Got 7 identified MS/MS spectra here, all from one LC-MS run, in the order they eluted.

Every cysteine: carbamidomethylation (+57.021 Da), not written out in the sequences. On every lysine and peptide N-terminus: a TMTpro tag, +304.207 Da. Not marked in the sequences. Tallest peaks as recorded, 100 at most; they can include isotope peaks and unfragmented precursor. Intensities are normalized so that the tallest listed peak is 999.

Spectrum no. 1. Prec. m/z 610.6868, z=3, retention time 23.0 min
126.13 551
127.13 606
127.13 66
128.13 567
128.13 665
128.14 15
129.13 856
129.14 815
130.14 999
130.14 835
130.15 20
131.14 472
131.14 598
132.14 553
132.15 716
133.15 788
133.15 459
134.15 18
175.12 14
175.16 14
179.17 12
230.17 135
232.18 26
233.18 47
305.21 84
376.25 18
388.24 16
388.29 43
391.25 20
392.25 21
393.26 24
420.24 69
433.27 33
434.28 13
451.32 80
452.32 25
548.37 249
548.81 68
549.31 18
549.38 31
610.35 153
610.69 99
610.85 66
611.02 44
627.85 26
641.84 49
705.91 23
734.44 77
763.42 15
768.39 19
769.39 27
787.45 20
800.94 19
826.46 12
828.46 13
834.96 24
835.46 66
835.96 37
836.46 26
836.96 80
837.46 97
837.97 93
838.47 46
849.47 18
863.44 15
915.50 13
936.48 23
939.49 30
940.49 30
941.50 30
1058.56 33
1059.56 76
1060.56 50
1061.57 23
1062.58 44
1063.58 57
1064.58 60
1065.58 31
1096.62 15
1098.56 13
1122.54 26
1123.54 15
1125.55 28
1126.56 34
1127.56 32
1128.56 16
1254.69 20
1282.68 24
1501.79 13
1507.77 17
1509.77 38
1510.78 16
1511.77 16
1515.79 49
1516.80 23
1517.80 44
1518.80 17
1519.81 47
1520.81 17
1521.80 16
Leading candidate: DKEDGEPK
Reliability: 99%
Bonds covered: 5 of 7 | Organism: Homo sapiens
Assignments:
ion	m/z
reporter	126.13
reporter	127.13
reporter	127.13
reporter	128.13
reporter	128.13
reporter	128.14
reporter	129.13
reporter	129.14
reporter	130.14
reporter	130.14
reporter	130.15
reporter	131.14
reporter	131.14
reporter	132.14
reporter	132.15
reporter	133.15
reporter	133.15
reporter	134.15
tag ion	305.21
a1	392.25
b1	420.24
y1	451.32
y1 iso1	452.32
y2	548.37
b4²⁺	548.81
b4²⁺ iso1	549.31
y2 iso1	549.38
precursor³⁺	610.69
precursor³⁺ iso1	611.02
b6²⁺	641.84
y7²⁺	705.91
y4	734.44
y5	849.47
a6	1254.69
b6	1282.68

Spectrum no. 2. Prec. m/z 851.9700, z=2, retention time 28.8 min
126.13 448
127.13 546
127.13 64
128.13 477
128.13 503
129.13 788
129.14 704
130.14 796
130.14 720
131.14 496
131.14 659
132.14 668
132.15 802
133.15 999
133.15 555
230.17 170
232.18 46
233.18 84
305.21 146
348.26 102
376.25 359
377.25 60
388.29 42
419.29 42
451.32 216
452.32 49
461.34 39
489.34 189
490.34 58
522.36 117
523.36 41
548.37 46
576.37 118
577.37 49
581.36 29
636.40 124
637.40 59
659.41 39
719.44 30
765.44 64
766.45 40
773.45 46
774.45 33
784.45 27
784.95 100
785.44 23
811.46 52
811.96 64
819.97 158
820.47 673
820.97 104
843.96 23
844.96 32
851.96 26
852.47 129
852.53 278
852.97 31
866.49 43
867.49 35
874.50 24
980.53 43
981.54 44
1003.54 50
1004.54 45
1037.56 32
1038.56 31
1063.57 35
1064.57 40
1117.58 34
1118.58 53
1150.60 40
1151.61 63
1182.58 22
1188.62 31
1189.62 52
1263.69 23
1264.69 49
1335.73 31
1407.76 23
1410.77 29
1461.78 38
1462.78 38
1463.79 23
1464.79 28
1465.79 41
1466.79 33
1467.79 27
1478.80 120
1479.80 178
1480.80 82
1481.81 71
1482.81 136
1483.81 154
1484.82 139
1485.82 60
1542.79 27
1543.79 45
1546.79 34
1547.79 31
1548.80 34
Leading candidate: ALSM[Oxidation]NTENAK
Reliability: 99%
Bonds covered: 9 of 9
Assignments:
ion	m/z
reporter	126.13
reporter	127.13
reporter	127.13
reporter	128.13
reporter	128.13
reporter	129.13
reporter	129.14
reporter	130.14
reporter	130.14
reporter	131.14
reporter	131.14
reporter	132.14
reporter	132.15
reporter	133.15
reporter	133.15
tag ion	305.21
a1	348.26
b1	376.25
b1 iso1	377.25
y1	451.32
y1 iso1	452.32
a2	461.34
b2	489.34
b2 iso1	490.34
y2	522.36
y2 iso1	523.36
a3	548.37
b3	576.37
b3 iso1	577.37
y3	636.40
y3 iso1	637.40
b4-CH4SO	659.41
y4	765.44
y4 iso1	766.45
b5-CH4SO	773.45
b5-CH4SO iso1	774.45
precursor-CH4SO²⁺	819.97
precursor²⁺	851.96
y5	866.49
y5 iso1	867.49
b6-CH4SO	874.50
y6	980.53
y6 iso1	981.54
b7-CH4SO	1003.54
b7-CH4SO iso1	1004.54
y7-CH4SO	1063.57
y7-CH4SO iso1	1064.57
b8-CH4SO	1117.58
y8-CH4SO	1150.60
b9-CH4SO	1188.62
y9-CH4SO	1263.69

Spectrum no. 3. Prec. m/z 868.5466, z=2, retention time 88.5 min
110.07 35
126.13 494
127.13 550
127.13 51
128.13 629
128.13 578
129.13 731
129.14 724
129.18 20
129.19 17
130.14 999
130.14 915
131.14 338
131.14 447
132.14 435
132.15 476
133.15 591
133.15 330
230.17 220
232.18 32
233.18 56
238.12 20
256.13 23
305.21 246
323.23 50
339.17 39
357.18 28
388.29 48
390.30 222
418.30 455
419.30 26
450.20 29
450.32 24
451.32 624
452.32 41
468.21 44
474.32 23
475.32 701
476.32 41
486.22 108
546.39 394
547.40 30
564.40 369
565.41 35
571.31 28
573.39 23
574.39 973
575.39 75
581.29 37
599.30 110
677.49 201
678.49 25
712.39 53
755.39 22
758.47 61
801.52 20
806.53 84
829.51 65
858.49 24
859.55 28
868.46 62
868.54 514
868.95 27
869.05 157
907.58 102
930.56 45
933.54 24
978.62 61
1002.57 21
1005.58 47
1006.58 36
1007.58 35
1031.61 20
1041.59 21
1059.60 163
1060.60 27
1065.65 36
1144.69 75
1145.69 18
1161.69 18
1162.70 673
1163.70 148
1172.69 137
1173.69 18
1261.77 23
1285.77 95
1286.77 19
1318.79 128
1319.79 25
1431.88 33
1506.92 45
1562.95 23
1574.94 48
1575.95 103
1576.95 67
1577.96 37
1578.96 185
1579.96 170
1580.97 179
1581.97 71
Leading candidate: IGVPSATEIIK
Reliability: 99%
Bonds covered: 10 of 10 | Organism: Homo sapiens
Assignments:
ion	m/z
reporter	126.13
reporter	127.13
reporter	127.13
reporter	128.13
reporter	128.13
reporter	129.13
reporter	129.14
reporter	130.14
reporter	130.14
reporter	131.14
reporter	131.14
reporter	132.14
reporter	132.15
reporter	133.15
reporter	133.15
internal PSA-H2O	238.12
internal PSA	256.13
tag ion	305.21
internal PSAT	357.18
a1	390.30
b1	418.30
b1 iso1	419.30
y1	451.32
y1 iso1	452.32
b2	475.32
b2 iso1	476.32
internal PSATE	486.22
a3	546.39
a3 iso1	547.40
y2	564.40
y2 iso1	565.41
b3	574.39
b3 iso1	575.39
internal PSATEI	599.30
y3	677.49
y3 iso1	678.49
b5	758.47
a6	801.52
y4	806.53
b6	829.51
precursor-H2O²⁺	859.55
precursor²⁺	868.54
precursor²⁺ iso1	869.05
y5	907.58
b7	930.56
y6	978.62
a8	1031.61
b8-H2O	1041.59
b8	1059.60
b8 iso1	1060.60
y7	1065.65
y8-H2O	1144.69
y8-H2O iso1	1145.69
y8	1162.70
y8 iso1	1163.70
b9	1172.69
b9 iso1	1173.69
y9	1261.77
b10	1285.77
b10 iso1	1286.77
y10	1318.79
y10 iso1	1319.79

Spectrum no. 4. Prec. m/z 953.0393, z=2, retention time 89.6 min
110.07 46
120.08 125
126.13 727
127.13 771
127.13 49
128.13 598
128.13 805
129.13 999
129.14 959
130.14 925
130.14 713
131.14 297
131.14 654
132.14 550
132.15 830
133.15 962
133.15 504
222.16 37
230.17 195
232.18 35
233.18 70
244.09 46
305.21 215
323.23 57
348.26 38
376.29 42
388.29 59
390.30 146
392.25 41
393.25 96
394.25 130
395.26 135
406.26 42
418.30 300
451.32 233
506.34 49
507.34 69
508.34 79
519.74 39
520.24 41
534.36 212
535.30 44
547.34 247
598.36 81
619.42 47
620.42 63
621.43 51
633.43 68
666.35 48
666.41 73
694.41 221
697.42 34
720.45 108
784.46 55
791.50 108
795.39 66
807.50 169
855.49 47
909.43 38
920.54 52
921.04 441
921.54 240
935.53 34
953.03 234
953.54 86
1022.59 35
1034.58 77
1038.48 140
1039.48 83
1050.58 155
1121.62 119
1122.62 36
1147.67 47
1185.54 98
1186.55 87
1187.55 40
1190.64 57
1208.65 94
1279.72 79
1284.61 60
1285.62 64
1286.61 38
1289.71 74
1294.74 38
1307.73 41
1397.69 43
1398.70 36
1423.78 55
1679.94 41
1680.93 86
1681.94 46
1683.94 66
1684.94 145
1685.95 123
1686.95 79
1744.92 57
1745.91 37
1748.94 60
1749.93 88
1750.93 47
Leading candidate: IEFLNEASVM[Oxidation]K
Reliability: 99%
Bonds covered: 9 of 10
Assignments:
ion	m/z
imm. F	120.08
reporter	126.13
reporter	127.13
reporter	127.13
reporter	128.13
reporter	128.13
reporter	129.13
reporter	129.14
reporter	130.14
reporter	130.14
reporter	131.14
reporter	131.14
reporter	132.14
reporter	132.15
reporter	133.15
reporter	133.15
tag ion	305.21
a1	390.30
b1	418.30
y1	451.32
y2-CH4SO	534.36
b2	547.34
y2	598.36
y3-CH4SO	633.43
a3	666.41
b3	694.41
y3	697.42
y4-CH4SO	720.45
y4	784.46
y5-CH4SO	791.50
b4	807.50
y5	855.49
y6-CH4SO	920.54
precursor-CH4SO²⁺	921.04
precursor-CH4SO²⁺ iso1	921.54
a6	1022.59
y7-CH4SO	1034.58
b6	1050.58
b7	1121.62
b7 iso1	1122.62
y8-CH4SO	1147.67
b8-H2O	1190.64
b8	1208.65
a9	1279.72
b9-H2O	1289.71
y9-CH4SO	1294.74
b9	1307.73
y10-CH4SO	1423.78

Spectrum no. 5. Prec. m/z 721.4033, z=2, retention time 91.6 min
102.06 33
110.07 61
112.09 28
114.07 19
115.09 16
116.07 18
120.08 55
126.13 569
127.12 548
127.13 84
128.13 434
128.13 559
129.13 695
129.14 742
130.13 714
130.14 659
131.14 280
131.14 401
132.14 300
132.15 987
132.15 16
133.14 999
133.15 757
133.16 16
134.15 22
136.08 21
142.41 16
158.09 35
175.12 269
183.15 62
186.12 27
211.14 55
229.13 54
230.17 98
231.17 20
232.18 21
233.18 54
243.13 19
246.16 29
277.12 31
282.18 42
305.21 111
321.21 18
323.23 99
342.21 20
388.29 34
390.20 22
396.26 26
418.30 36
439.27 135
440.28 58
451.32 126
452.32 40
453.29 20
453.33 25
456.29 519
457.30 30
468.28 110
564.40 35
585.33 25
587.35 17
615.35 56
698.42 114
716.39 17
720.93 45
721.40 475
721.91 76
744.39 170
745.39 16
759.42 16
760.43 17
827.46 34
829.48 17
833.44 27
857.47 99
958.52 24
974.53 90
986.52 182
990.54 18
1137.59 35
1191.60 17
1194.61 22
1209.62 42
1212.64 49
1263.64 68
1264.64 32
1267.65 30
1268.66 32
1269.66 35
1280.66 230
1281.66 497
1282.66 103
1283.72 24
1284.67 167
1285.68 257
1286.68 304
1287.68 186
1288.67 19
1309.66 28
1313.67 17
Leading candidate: YFELEPLAR
Reliability: 99%
Bonds covered: 7 of 8 | Organism: Homo sapiens
Assignments:
ion	m/z
imm. E	102.06
imm. R-NH3	112.09
imm. F	120.08
reporter	126.13
reporter	127.12
reporter	127.13
reporter	128.13
reporter	128.13
reporter	129.13
reporter	129.14
reporter	130.13
reporter	130.14
reporter	131.14
reporter	131.14
reporter	132.14
reporter	132.15
reporter	132.15
reporter	133.14
reporter	133.15
reporter	133.16
reporter	134.15
imm. Y	136.08
y1-NH3	158.09
y1	175.12
y2-NH3	229.13
y2	246.16
internal PLA	282.18
tag ion	305.21
y3-NH3	342.21
internal FEL	390.20
y4-NH3	439.27
a1	440.28
y4	456.29
y4 iso1	457.30
b1	468.28
y5	585.33
a2	587.35
b2	615.35
y6	698.42
a3	716.39
precursor²⁺	721.40
precursor²⁺ iso1	721.91
b3	744.39
b3 iso1	745.39
y7	827.46
a4	829.48
b4	857.47
a5	958.52
y8	974.53
b5	986.52

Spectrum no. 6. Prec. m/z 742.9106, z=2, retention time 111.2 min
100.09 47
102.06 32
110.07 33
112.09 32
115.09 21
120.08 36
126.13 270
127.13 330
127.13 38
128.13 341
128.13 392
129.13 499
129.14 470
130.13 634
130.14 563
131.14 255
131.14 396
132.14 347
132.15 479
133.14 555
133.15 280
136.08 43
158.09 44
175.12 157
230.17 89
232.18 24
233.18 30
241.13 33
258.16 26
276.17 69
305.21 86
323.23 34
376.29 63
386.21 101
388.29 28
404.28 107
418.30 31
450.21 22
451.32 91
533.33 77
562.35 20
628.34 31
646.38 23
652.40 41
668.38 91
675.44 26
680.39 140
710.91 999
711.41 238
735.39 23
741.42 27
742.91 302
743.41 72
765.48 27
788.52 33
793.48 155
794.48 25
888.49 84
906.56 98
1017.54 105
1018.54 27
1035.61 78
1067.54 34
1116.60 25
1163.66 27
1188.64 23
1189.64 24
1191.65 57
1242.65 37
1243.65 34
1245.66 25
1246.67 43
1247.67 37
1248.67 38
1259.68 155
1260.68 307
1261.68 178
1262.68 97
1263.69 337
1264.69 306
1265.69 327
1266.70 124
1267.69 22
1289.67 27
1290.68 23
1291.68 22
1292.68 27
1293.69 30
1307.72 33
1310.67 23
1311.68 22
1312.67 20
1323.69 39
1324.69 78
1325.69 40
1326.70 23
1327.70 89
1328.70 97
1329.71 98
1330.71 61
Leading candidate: VEFILEQM[Oxidation]R
Reliability: 99%
Bonds covered: 8 of 8 | Organism: Homo sapiens
Assignments:
ion	m/z
imm. E	102.06
imm. R-NH3	112.09
imm. F	120.08
reporter	126.13
reporter	127.13
reporter	127.13
reporter	128.13
reporter	128.13
reporter	129.13
reporter	129.14
reporter	130.13
reporter	130.14
reporter	131.14
reporter	131.14
reporter	132.14
reporter	132.15
reporter	133.14
reporter	133.15
y1-NH3	158.09
y1	175.12
y2-CH4SO	258.16
tag ion	305.21
a1	376.29
y3-CH4SO	386.21
b1	404.28
y3	450.21
b2	533.33
y5-CH4SO	628.34
a3	652.40
b3	680.39
precursor-CH4SO²⁺	710.91
precursor-CH4SO²⁺ iso1	711.41
y6-CH4SO	741.42
precursor²⁺	742.91
precursor²⁺ iso1	743.41
a4	765.48
b4	793.48
b4 iso1	794.48
y7-CH4SO	888.49
b5	906.56
y8-CH4SO	1017.54
y8-CH4SO iso1	1018.54
b6	1035.61
b7	1163.66
b8-H2O	1292.68
b8-H2O iso1	1293.69

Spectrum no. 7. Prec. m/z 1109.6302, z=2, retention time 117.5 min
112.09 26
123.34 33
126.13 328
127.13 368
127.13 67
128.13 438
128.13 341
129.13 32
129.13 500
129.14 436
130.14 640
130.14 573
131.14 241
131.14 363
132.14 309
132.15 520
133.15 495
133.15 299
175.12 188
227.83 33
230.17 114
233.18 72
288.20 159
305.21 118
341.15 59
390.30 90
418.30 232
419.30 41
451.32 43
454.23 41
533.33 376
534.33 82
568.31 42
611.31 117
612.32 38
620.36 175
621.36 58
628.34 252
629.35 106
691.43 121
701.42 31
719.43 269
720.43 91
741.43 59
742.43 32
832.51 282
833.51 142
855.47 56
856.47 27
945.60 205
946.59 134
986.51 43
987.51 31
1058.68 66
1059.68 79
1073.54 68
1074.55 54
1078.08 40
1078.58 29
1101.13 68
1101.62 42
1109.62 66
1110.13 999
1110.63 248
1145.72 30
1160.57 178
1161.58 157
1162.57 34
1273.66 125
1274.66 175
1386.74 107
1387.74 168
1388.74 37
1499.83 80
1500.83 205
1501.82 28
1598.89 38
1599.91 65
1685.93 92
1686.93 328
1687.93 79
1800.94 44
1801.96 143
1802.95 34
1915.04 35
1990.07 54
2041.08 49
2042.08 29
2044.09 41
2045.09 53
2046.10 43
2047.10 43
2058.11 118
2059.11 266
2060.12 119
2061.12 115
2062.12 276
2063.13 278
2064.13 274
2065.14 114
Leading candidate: LDSVLLLSSMNLPGGELR
Reliability: 99%
Bonds covered: 14 of 17 | Organism: Homo sapiens
Assignments:
ion	m/z
imm. R-NH3	112.09
reporter	126.13
reporter	127.13
reporter	127.13
reporter	128.13
reporter	128.13
reporter	129.13
reporter	129.13
reporter	129.14
reporter	130.14
reporter	130.14
reporter	131.14
reporter	131.14
reporter	132.14
reporter	132.15
reporter	133.15
reporter	133.15
y1	175.12
y2	288.20
tag ion	305.21
internal PGGE	341.15
a1	390.30
b1	418.30
b1 iso1	419.30
internal PGGEL	454.23
b2	533.33
b2 iso1	534.33
y6-NH3	611.31
y6-NH3 iso1	612.32
b3	620.36
b3 iso1	621.36
y6	628.34
y6 iso1	629.35
a4	691.43
b4-H2O	701.42
b4	719.43
b4 iso1	720.43
y7	741.43
y7 iso1	742.43
b5	832.51
b5 iso1	833.51
y8	855.47
y8 iso1	856.47
b6	945.60
b6 iso1	946.59
y9	986.51
y9 iso1	987.51
b7	1058.68
b7 iso1	1059.68
y10	1073.54
y10 iso1	1074.55
precursor²⁺	1109.62
b8	1145.72
y11	1160.57
y11 iso1	1161.58
y12	1273.66
y12 iso1	1274.66
y13	1386.74
y13 iso1	1387.74
y13 iso2	1388.74
y14	1499.83
y15	1598.89
y15 iso1	1599.91
y16	1685.93
y17	1800.94

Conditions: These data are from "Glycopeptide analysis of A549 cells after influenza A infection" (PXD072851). Host proteins cross-linked to influenza A haemagglutinin were knocked down by siRNA in A549 cells, and the effect on the host proteome and on haemagglutinin glycosylation after infection was measured. Full proteome and glycopeptide-enriched samples were TMT-labelled, pooled and pre-fractionated before LC-MS/MS; these runs are full-proteome fractions of one TMT set. The sample: organism: Homo sapiens; influenza A virus; strain: A549; material: cells; fraction: F13. Cleaved with trypsin. Precursors were fragmented using HCD.